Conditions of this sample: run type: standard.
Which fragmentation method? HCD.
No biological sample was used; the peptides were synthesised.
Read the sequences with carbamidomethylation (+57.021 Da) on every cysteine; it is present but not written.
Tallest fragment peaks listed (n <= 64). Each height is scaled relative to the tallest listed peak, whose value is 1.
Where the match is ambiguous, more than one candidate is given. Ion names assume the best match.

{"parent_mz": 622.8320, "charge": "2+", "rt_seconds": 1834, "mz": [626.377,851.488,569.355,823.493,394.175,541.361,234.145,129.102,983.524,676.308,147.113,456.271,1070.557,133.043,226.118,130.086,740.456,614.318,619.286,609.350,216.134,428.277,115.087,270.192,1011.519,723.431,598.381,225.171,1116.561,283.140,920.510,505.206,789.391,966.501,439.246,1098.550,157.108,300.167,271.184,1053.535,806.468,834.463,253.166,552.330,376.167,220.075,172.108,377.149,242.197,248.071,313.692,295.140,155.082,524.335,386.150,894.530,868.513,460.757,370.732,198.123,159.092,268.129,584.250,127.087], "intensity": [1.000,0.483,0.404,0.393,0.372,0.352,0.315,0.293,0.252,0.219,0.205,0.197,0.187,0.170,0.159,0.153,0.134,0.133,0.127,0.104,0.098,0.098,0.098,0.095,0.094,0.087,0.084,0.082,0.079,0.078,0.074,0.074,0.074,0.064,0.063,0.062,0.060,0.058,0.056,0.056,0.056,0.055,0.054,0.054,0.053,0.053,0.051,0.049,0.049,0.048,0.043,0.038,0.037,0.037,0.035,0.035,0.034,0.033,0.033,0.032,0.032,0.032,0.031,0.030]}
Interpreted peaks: 147.11 (y1 +K) | 234.15 (y2 +S) | 394.18 (y3 +C) | 619.29 (y5 +PQ) | 676.31 (y6 +G) | 789.39 (y7 +L) | 270.19 (b2 +RL) | 456.27 (b3 +W) | 569.36 (b4 +L) | 626.38 (b5 +G) | 313.69 (b5++) | 723.43 (b6 +P) | 851.49 (b7 +Q) | 1011.52 (b8 +C) | 1098.55 (b9 +S) | 129.10 (y1-H2O) | 130.09 (y1-NH3) | 216.13 (y2-H2O) | 376.17 (y3-H2O) | 377.15 (y3-NH3) | 505.21 (y4-NH3) | 253.17 (b2-NH3) | 439.25 (b3-NH3) | 552.33 (b4-NH3) | 609.35 (b5-NH3) | 834.46 (b7-NH3) | 242.20 (a2) | 428.28 (a3) | 541.36 (a4) | 598.38 (a5) | 823.49 (a7) | 983.52 (a8) | 1070.56 (a9) | 614.32 (precursor-NH3++) | 127.09 (internal GP-CO) | 155.08 (internal GP) | 198.12 (internal PQ-CO) | 220.08 (internal CS-CO) | 226.12 (internal PQ) | 248.07 (internal CS) | 283.14 (internal GPQ) | 386.15 (internal PQC) | 133.04 (imm. C(cam)) | 159.09 (imm. W)
Candidate: RLWLGPQCSK, probability 99%
Chemical formula: C55H89N17O14S
Calculated mass: 1243.6496 Da
Share of listed intensity explained: 86%
Backbone bonds with an ion: 8 of 9
Observed mass: 1243.649 Da
Stretches of unproven order: R1-L2